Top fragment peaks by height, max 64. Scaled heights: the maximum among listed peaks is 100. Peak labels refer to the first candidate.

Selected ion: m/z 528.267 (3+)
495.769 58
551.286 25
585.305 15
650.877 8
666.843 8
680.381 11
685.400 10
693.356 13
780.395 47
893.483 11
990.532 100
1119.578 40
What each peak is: 495.769 y9++ | 551.286 y10-H2O++ | 666.843 y12++ | 693.356 y6 | 780.395 y7 | 893.483 y8 | 990.532 y9 | 1119.578 y10
Candidate: SYNVEPLSSEAMKK
Match probability: 90%
Could also be: -
Mods: none
Elemental formula: C68H111N17O24S
Backbone bonds with an ion: 6 of 13

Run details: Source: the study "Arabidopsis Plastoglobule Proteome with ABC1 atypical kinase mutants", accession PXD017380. Sampled organism(s): Arabidopsis thaliana. The sample: strain: Col-0; time: 2.5 weeks growth; medium: soil, 16 hour photoperiod. Cleavage enzyme: trypsin. The measurements were made on Q Exactive.